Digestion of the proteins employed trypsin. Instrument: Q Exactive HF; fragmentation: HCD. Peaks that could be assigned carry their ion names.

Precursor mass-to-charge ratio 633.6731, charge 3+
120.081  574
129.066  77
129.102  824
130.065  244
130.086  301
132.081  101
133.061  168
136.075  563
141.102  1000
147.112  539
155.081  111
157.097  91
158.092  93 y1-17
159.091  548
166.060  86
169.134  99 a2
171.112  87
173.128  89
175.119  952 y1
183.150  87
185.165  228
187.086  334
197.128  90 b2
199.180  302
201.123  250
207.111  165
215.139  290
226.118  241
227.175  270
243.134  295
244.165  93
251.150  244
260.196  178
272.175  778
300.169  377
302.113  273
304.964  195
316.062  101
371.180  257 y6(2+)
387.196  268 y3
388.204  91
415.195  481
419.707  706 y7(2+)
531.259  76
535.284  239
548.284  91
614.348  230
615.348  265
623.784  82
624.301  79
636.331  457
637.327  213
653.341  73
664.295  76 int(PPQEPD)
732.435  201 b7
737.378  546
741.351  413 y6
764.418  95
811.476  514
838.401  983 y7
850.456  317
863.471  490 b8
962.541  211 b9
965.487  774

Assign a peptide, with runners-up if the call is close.
#1 VPIHTLAMVVPPQEPDR	0.99

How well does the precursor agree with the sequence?
Against the calculated m/z of 633.6767, the error is -5.8 ppm.

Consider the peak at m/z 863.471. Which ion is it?
m/z 863.471 = b8; the first 8 residues (VPIHTLAM), charge 1+.

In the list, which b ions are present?
b2, b7, b8 and b9.